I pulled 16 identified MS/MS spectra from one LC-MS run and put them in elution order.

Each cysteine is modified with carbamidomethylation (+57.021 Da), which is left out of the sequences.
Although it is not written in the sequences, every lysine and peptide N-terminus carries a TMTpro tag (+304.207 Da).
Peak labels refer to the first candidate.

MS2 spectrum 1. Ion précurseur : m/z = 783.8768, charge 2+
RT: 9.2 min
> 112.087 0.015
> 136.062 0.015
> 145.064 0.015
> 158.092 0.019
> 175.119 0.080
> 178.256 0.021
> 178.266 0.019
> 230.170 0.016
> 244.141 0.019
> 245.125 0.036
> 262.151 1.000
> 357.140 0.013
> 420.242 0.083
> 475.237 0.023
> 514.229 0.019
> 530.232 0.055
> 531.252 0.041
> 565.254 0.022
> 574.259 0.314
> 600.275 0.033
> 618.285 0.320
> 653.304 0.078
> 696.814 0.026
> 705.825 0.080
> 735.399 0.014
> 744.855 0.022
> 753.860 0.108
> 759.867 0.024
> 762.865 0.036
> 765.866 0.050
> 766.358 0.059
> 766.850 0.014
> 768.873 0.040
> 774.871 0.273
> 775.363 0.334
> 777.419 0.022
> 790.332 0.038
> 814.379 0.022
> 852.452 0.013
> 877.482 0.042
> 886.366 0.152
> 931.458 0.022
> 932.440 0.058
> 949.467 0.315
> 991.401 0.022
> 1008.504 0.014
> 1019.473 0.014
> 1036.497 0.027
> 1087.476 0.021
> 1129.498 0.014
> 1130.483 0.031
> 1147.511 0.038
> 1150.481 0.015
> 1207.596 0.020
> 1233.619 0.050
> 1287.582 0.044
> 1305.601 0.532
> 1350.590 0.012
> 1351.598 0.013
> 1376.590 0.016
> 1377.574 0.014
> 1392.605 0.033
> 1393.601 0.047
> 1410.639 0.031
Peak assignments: y1 at 175.12 | y2 at 262.15 | y5 at 531.25 | y6 at 618.29 | y8 at 790.33 | y12 at 1147.51 | y12++ at 574.26 | b1 at 420.24 | b5 at 777.42 | b7 at 949.47 | b7++ at 475.24 | b8 at 1036.50 | b11 at 1305.60 | b11++ at 653.30 | b12++ at 696.81 | y1-NH3 at 158.09 | y2-H2O at 244.14 | y2-NH3 at 245.13 | y5-NH3 at 514.23 | y6-H2O at 600.28 | y12-H2O at 1129.50 | y12-NH3 at 1130.48 | y12-H2O++ at 565.25 | b7-H2O at 931.46 | b7-NH3 at 932.44 | b8-NH3 at 1019.47 | b11-H2O at 1287.58 | a8 at 1008.50 | precursor-H2O++ at 774.87 | precursor-NH3++ at 775.36 | internal GDSP at 357.14 | R-NH3 immonium at 112.09
Sequence: DGGSRGDSPGDSR 99%

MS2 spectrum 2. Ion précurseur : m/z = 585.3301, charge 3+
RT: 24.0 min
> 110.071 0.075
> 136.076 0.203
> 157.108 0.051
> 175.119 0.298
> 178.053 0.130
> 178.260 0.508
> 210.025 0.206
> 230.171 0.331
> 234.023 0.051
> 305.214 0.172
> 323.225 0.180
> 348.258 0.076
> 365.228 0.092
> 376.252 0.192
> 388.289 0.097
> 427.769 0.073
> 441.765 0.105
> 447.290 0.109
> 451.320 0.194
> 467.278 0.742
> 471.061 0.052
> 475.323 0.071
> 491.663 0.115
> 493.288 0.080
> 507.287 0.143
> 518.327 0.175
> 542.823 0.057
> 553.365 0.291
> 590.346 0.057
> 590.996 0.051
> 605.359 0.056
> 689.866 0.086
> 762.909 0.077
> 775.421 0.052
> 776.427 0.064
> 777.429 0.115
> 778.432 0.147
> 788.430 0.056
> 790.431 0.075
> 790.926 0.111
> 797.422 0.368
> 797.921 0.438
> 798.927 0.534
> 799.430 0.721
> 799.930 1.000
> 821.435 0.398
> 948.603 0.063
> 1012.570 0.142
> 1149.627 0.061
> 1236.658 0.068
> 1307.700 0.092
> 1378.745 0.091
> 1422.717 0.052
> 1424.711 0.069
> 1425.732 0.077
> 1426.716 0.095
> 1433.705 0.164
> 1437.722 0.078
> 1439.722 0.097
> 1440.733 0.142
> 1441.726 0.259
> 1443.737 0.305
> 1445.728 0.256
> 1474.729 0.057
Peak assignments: y1 at 175.12 | y4++ at 467.28 | y6 at 1149.63 | y7 at 1236.66 | y8 at 1307.70 | y9++ at 689.87 | b1 at 376.25 | b2 at 447.29 | b3 at 518.33 | b4 at 605.36 | b6 at 821.44 | b9++ at 790.43 | y1-H2O at 157.11 | a1 at 348.26 | Y immonium at 136.08 | intact tag at 305.21 | b9++ M+1 at 790.93
Sequence: AAASTDYYKR 99%

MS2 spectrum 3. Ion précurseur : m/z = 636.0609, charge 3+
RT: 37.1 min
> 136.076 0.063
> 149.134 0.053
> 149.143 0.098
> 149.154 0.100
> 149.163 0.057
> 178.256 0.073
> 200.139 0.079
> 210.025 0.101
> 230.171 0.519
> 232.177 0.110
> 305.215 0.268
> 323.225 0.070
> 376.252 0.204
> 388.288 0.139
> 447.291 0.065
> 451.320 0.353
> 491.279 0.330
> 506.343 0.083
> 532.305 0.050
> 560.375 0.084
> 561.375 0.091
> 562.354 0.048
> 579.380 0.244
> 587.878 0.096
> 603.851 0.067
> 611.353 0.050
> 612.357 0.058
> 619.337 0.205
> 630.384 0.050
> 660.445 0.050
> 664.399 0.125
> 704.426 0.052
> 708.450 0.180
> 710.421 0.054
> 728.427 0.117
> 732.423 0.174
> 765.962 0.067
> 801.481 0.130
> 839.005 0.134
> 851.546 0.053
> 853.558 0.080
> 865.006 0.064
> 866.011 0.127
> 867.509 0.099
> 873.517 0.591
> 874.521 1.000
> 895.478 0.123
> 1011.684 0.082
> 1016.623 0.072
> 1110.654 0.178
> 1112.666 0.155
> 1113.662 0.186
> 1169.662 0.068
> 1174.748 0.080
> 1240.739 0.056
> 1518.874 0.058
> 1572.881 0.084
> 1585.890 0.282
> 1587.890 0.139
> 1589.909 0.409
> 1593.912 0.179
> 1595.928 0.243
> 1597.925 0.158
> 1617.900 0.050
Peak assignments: y1 at 451.32 | y2 at 579.38 | y3 at 1011.68 | y3++ at 506.34 | y4 at 1174.75 | y4++ at 587.88 | y6++ at 708.45 | y7++ at 765.96 | b1 at 376.25 | b2 at 491.28 | b3 at 619.34 | b4 at 732.42 | b5 at 895.48 | b6++ at 664.40 | b7++ at 728.43 | y2-NH3 at 562.35 | a4 at 704.43 | precursor-NH3+++ at 630.38 | Y immonium at 136.08 | intact tag at 305.22
Sequence: ADQLYKQK 99%

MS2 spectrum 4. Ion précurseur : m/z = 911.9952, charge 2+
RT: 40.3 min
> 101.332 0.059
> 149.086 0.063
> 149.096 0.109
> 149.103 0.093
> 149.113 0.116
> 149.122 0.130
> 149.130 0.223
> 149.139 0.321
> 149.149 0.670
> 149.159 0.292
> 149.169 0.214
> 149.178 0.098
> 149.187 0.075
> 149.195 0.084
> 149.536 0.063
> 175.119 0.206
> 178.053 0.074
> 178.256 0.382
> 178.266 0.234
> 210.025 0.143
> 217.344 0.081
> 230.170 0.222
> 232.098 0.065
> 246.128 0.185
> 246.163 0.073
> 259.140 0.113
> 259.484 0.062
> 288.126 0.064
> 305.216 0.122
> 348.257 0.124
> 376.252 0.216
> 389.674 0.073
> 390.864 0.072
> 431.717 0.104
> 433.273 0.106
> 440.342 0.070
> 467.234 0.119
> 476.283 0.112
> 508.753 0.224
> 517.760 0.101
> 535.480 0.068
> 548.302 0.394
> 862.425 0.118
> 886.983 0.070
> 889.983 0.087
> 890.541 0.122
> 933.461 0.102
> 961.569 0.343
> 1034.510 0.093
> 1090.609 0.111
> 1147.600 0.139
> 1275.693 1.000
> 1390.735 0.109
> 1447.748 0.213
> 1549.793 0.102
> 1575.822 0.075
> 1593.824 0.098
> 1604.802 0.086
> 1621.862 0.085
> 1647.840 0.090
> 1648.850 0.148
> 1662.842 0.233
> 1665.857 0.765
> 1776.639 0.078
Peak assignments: y1 at 175.12 | y11 at 1275.69 | y12 at 1390.74 | y13 at 1447.75 | b1 at 376.25 | b2 at 433.27 | b3 at 548.30 | b13 at 1648.85 | a1 at 348.26 | intact tag at 305.22
Sequence: AGDTIPCIFQAVAR 90%

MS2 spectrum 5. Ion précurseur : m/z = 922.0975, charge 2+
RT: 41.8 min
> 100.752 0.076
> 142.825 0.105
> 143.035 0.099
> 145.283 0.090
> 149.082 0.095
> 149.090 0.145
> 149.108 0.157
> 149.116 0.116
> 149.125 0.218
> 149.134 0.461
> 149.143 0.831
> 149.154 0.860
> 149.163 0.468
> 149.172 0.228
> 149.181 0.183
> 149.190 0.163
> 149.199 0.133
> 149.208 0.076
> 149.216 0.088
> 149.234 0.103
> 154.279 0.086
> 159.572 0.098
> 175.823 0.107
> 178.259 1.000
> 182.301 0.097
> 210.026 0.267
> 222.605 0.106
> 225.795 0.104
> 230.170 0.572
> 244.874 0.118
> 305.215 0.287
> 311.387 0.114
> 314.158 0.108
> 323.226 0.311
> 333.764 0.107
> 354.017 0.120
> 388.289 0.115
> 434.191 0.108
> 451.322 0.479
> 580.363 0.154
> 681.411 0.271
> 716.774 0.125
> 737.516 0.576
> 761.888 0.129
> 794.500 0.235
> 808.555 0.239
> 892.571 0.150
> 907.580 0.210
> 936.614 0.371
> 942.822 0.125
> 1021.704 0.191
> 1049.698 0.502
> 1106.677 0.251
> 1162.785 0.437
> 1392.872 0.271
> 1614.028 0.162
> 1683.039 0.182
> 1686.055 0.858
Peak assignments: y1 at 451.32 | y2 at 580.36 | y3 at 681.41 | y4 at 794.50 | y5 at 907.58 | y7 at 1106.68 | b1 at 737.52 | b2 at 808.56 | b3 at 936.61 | b4 at 1049.70 | b5 at 1162.79 | b7 at 1392.87 | a4 at 1021.70 | intact tag at 305.22
Sequence: KAQIITEK 99%

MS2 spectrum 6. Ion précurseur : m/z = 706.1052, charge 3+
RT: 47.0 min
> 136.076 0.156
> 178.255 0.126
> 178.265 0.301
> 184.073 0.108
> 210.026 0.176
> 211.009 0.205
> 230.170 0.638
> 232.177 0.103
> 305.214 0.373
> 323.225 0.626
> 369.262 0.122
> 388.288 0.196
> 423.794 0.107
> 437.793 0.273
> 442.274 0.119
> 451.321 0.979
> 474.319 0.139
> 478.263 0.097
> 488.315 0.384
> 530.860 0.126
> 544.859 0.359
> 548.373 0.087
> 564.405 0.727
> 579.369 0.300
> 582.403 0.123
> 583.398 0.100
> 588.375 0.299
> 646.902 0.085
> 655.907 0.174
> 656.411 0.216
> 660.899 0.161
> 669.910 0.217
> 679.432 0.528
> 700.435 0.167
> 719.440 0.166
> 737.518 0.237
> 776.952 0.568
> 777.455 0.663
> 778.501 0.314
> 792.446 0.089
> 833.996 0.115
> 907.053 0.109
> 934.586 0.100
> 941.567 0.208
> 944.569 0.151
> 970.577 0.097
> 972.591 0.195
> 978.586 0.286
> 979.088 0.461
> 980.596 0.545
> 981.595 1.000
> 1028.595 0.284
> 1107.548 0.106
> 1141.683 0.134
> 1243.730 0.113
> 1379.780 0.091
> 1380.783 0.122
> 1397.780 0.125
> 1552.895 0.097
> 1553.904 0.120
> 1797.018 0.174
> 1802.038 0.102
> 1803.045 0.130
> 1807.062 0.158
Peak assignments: y1 at 451.32 | y2 at 564.41 | y3 at 679.43 | y4 at 778.50 | y5 at 941.57 | y6 at 1028.60 | y7 at 1141.68 | y9 at 1379.78 | b1 at 737.52 | b1++ at 369.26 | b2++ at 437.79 | b3++ at 488.32 | b4++ at 544.86 | b5++ at 588.38 | b6++ at 669.91 | b7++ at 719.44 | b8 at 1552.90 | b8++ at 776.95 | b5-H2O++ at 579.37 | b6-H2O++ at 660.90 | precursor-NH3+++ at 700.44 | Y immonium at 136.08 | intact tag at 305.21 | b8++ M+1 at 777.46 | y9 M+1 at 1380.78 | b8 M+1 at 1553.90
Sequence: KHTLSYVDIK 99%

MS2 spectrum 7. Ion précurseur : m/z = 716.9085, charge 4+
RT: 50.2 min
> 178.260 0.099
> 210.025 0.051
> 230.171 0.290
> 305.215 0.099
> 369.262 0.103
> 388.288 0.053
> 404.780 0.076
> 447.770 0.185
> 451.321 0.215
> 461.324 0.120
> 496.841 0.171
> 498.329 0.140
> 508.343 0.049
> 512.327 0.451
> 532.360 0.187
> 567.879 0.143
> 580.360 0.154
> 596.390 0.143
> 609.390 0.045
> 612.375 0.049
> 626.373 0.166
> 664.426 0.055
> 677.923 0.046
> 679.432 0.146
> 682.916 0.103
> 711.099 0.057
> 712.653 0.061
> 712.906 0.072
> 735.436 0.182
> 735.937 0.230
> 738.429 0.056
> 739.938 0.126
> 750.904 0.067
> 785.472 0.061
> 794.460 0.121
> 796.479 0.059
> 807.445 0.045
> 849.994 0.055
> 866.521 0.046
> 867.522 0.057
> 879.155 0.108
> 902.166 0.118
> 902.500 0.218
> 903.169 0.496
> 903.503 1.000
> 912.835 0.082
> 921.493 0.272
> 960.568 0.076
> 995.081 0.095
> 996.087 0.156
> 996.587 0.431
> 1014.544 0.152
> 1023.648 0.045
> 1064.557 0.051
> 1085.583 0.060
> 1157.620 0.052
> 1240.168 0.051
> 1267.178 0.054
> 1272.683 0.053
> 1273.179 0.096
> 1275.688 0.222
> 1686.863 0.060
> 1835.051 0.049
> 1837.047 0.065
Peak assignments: y1 at 451.32 | y2 at 508.34 | y3 at 609.39 | y4 at 738.43 | y5++ at 447.77 | y10++ at 750.90 | y11++ at 807.45 | y13++ at 921.49 | y16++ at 1064.56 | b1++ at 369.26 | b4 at 1023.65 | b4++ at 512.33 | b6++ at 626.37 | b7++ at 682.92 | b8++ at 739.94 | b9++ at 796.48 | precursor-NH3++++ at 712.65 | intact tag at 305.22 | precursor-NH3++++ M+1 at 712.91
Sequence: KTGQPMINLYTDRETGK 99%
Probably co-isolated: KALAAAGYDVEK (3+, m/z 716.77): y2 at 580.36 | y3 at 679.43 | y4 at 794.46 | y6 at 1014.54 | y7 at 1085.58

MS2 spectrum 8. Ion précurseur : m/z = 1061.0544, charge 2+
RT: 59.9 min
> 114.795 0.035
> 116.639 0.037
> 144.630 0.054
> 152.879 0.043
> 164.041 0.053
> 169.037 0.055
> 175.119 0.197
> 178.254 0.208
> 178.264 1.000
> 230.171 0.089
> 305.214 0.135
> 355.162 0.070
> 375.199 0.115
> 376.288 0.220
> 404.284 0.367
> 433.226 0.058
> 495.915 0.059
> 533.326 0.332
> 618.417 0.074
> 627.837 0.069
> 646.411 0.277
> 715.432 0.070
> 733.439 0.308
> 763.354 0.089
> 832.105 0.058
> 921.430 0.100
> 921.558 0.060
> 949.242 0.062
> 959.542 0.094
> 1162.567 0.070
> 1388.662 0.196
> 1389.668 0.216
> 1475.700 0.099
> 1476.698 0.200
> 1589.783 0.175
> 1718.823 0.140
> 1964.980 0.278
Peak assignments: y1 at 175.12 | y3 at 375.20 | y7 at 763.35 | y9 at 921.43 | y11 at 1162.57 | y13 at 1388.66 | y14 at 1475.70 | b1 at 404.28 | b2 at 533.33 | b3 at 646.41 | b4 at 733.44 | b6 at 959.54 | b4-H2O at 715.43 | a1 at 376.29 | a3 at 618.42 | internal PEQ at 355.16 | intact tag at 305.21 | y13 M+1 at 1389.67
Sequence: VEISPEQLSAASTEAER 99%

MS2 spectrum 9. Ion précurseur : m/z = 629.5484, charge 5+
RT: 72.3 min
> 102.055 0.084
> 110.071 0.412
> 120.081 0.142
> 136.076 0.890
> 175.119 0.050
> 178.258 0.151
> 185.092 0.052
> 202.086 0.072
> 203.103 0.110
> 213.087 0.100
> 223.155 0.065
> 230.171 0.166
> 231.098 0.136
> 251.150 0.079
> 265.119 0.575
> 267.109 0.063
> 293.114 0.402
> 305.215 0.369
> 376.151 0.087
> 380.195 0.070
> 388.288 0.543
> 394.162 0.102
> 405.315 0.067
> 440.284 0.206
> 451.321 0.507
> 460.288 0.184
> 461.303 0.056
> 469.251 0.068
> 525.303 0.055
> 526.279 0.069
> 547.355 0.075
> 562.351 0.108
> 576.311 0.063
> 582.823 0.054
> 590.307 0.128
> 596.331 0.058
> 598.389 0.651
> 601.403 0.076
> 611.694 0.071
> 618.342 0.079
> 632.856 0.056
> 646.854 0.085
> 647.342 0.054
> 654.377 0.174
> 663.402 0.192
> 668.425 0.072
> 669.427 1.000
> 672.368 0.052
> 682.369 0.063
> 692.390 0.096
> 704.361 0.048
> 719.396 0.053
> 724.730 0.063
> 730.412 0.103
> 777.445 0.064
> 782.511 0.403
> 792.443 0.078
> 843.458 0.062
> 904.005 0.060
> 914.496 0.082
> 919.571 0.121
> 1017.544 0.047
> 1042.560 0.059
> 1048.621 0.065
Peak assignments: y1 at 451.32 | y2 at 598.39 | y3 at 669.43 | y4 at 782.51 | y5 at 919.57 | y5++ at 460.29 | y6 at 1048.62 | a1 at 440.28 | internal ET-CO at 203.10 | internal ET-H2O at 213.09 | internal HL-CO at 223.16 | internal ET at 231.10 | internal HL at 251.15 | internal EH at 267.11 | internal LEH at 380.20 | internal KN at 547.36 | internal EK at 562.35 | internal TEK at 663.40 | internal TEKN at 777.45 | internal ETEK at 792.44 | E immonium at 102.06 | H immonium at 110.07 | F immonium at 120.08 | Y immonium at 136.08 | intact tag at 305.22
Sequence: YETEKNNGAGYFLEHLAFK 90%

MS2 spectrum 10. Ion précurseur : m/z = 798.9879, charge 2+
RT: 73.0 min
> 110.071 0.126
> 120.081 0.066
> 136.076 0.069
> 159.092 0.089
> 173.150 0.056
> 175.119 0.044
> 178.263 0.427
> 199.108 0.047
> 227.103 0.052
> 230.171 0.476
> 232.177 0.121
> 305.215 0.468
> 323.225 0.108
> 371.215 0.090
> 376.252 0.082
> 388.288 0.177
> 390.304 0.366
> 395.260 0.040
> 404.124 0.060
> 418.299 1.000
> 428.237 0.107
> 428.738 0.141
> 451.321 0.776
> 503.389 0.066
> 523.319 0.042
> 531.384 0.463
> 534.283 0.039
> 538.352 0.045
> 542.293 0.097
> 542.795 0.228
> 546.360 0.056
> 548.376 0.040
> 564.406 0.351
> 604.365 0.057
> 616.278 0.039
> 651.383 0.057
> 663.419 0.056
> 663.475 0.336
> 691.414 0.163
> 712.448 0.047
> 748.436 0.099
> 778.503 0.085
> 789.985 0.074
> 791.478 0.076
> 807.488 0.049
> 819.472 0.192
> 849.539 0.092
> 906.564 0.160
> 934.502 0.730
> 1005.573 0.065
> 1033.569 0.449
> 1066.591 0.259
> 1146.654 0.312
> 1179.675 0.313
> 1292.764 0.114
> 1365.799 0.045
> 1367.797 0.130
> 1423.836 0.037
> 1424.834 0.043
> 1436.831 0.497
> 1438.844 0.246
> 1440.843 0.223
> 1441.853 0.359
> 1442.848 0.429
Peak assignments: y1 at 451.32 | y2 at 564.41 | y3 at 663.48 | y4 at 778.50 | y5 at 849.54 | y6 at 906.56 | y7 at 1066.59 | y8 at 1179.68 | b1 at 418.30 | b2 at 531.38 | b3 at 691.41 | b4 at 748.44 | b5 at 819.47 | b6 at 934.50 | b7 at 1033.57 | b8 at 1146.65 | a1 at 390.30 | a2 at 503.39 | a3 at 663.42 | a5 at 791.48 | a7 at 1005.57 | precursor-H2O++ at 789.99 | internal CGAD at 404.12 | intact tag at 305.22
Sequence: LLCGADVLK 99%

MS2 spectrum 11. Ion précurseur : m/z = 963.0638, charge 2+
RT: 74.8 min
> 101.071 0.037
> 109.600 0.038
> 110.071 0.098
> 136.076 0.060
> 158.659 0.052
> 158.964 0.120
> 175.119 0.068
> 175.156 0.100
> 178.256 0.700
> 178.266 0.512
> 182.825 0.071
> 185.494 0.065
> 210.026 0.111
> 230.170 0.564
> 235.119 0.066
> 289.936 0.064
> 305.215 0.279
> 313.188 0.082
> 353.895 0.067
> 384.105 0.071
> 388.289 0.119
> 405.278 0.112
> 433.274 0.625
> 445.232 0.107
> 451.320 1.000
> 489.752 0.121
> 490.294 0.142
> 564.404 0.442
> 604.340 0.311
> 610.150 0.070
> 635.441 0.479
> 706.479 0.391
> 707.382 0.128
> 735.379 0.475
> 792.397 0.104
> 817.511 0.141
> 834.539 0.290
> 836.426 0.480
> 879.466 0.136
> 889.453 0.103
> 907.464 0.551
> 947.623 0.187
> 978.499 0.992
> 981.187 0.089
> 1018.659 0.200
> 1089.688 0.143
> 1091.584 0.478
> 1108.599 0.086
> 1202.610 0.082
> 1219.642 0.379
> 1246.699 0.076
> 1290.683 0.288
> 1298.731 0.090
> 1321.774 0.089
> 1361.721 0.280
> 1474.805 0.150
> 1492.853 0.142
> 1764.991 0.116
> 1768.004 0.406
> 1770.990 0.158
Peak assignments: y1 at 451.32 | y2 at 564.40 | y3 at 635.44 | y4 at 706.48 | y5 at 834.54 | y6 at 947.62 | y7 at 1018.66 | y8 at 1089.69 | y10 at 1321.77 | y12 at 1492.85 | b1 at 433.27 | b2 at 490.29 | b3 at 604.34 | b4 at 735.38 | b5 at 836.43 | b6 at 907.46 | b7 at 978.50 | b8 at 1091.58 | b9 at 1219.64 | b10 at 1290.68 | b11 at 1361.72 | b12 at 1474.81 | y5-NH3 at 817.51 | b6-H2O at 889.45 | b9-NH3 at 1202.61 | a1 at 405.28 | a4 at 707.38 | a6 at 879.47 | internal ALQ at 313.19 | Q immonium at 101.07 | intact tag at 305.22
Sequence: QGNMTAALQAALK 99%

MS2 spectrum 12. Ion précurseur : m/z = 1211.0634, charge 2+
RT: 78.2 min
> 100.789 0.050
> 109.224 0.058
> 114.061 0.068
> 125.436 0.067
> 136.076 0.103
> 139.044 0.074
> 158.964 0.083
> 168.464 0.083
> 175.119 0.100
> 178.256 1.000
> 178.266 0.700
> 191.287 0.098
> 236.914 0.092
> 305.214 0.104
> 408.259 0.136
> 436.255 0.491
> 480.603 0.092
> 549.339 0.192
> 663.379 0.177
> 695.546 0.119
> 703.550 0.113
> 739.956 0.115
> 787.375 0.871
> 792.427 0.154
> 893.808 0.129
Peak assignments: y1 at 175.12 | y7 at 787.38 | b1 at 436.26 | b2 at 549.34 | b3 at 663.38 | b4 at 792.43 | a1 at 408.26 | Y immonium at 136.08 | intact tag at 305.21
Sequence: MINEFGYCSLDYGAAYSR 90%

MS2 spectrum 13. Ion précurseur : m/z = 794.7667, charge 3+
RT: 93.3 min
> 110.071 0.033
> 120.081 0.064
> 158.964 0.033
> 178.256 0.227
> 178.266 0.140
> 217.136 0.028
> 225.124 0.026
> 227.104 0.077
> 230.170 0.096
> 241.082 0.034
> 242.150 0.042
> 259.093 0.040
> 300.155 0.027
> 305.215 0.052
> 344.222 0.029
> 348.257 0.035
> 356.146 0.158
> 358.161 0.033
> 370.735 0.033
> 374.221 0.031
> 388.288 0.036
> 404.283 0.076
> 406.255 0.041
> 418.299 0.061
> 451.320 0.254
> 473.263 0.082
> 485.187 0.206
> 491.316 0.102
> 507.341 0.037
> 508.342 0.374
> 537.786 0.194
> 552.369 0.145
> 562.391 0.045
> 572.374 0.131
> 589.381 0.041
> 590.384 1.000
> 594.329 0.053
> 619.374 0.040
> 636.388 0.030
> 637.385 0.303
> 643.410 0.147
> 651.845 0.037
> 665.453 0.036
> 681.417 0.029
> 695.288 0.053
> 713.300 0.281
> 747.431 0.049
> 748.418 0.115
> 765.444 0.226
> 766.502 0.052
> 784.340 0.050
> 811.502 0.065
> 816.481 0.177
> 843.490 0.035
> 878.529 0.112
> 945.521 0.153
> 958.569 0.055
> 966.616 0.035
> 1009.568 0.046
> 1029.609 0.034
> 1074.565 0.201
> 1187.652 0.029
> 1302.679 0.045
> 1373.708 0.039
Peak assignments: y1 at 451.32 | y2 at 508.34 | y3 at 637.39 | y4 at 765.44 | y5 at 878.53 | y6 at 1009.57 | b1 at 404.28 | b2 at 491.32 | b3 at 590.38 | b5 at 816.48 | b6 at 945.52 | b7 at 1074.57 | b8 at 1187.65 | b9 at 1302.68 | b10 at 1373.71 | y3-H2O at 619.37 | y4-H2O at 747.43 | y4-NH3 at 748.42 | y4-H2O++ at 374.22 | b3-H2O at 572.37 | a3 at 562.39 | internal PE at 227.10 | internal EE-H2O at 241.08 | internal LQ at 242.15 | internal EE at 259.09 | internal LDA at 300.16 | internal PEE at 356.15 | internal ELD at 358.16 | internal PEEE at 485.19 | internal PEEELD at 713.30 | intact tag at 305.22
Sequence: VSVPEEELDAMLQEGK 99%
Probably co-isolated: IGPAPAFAGDTISLTITK (3+, m/z 794.47): y2 at 552.37 | b4 at 643.41 | y3 at 665.45 | y4 at 766.50 | b6 at 811.50 | b7 at 958.57 | y6 at 966.62 | b8 at 1029.61

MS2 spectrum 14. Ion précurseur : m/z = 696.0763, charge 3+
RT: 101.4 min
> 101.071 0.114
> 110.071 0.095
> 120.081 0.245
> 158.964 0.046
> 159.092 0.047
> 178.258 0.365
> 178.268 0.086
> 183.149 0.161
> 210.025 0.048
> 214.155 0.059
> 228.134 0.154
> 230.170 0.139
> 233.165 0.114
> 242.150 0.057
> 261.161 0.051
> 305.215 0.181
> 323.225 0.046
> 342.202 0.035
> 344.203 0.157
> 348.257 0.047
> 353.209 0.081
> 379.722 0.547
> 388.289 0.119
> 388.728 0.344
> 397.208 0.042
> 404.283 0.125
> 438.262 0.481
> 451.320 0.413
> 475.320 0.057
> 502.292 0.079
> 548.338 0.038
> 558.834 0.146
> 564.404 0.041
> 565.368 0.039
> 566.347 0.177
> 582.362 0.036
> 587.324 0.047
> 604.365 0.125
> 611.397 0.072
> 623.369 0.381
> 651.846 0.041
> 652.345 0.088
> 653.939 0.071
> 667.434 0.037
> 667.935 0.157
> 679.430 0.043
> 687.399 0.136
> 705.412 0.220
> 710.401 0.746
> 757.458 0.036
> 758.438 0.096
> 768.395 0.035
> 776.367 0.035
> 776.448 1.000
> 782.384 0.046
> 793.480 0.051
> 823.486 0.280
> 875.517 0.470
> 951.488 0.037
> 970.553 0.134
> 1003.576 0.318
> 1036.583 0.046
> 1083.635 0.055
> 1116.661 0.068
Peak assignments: y1 at 451.32 | y2 at 566.35 | y3 at 623.37 | y4 at 710.40 | y5 at 823.49 | y6 at 970.55 | y7 at 1083.64 | b1 at 404.28 | b2 at 475.32 | b3 at 604.37 | b4 at 705.41 | b5 at 776.45 | b6 at 875.52 | b7 at 1003.58 | b8 at 1116.66 | y2-H2O at 548.34 | b4-H2O at 687.40 | b5-H2O at 758.44 | internal QL-CO at 214.16 | internal VQ at 228.13 | internal LF-CO at 233.17 | internal QL at 242.15 | internal LF at 261.16 | Q immonium at 101.07 | F immonium at 120.08 | intact tag at 305.22
Sequence: VAETAVQLFISGDK 99%

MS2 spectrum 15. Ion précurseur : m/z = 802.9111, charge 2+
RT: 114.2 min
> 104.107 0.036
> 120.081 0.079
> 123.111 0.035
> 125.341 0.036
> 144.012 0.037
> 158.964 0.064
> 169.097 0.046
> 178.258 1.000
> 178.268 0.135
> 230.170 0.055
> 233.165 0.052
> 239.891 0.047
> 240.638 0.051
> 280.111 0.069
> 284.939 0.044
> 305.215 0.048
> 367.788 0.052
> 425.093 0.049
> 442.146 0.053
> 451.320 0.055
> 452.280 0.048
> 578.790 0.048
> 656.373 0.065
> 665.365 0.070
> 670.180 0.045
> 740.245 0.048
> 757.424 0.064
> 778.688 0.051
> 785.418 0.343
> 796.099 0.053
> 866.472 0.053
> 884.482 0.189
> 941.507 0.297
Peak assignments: b1 at 452.28 | b3 at 656.37 | b4 at 785.42 | b5 at 884.48 | b6 at 941.51 | b5-H2O at 866.47 | a4 at 757.42 | F immonium at 120.08 | intact tag at 305.22
Sequence: FGFEVGPACFLG 90%

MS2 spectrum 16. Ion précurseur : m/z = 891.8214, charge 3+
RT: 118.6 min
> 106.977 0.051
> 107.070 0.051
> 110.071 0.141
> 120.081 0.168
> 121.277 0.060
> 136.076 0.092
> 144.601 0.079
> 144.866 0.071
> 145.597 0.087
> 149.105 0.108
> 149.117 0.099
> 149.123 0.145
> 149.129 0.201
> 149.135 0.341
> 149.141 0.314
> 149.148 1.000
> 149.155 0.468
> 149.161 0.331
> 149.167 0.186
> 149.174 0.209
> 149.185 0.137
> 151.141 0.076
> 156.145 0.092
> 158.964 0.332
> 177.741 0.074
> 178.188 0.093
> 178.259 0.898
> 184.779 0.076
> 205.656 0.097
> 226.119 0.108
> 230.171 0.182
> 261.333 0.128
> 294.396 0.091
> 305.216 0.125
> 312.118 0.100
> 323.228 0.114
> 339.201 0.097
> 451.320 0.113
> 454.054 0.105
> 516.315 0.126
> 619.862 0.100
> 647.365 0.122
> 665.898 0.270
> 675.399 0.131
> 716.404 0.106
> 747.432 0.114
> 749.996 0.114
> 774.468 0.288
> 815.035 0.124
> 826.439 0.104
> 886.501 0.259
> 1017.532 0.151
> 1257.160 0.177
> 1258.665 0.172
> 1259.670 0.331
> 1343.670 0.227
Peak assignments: y4 at 516.32 | y8 at 886.50 | y11 at 1343.67 | b6++ at 665.90 | b7++ at 747.43 | Y immonium at 136.08 | intact tag at 305.22
Sequence: TKYSLEYYMGLAEELVR 90%

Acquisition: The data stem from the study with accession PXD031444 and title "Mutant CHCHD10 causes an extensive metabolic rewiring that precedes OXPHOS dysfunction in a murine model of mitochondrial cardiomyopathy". The sample originates from Mus musculus. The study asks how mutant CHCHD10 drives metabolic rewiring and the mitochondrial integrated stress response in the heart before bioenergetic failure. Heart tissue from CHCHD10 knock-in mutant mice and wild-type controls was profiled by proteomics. Experimental condition: material: heart. enzyme=trypsin. These are HCD spectra acquired on Orbitrap Fusion Lumos.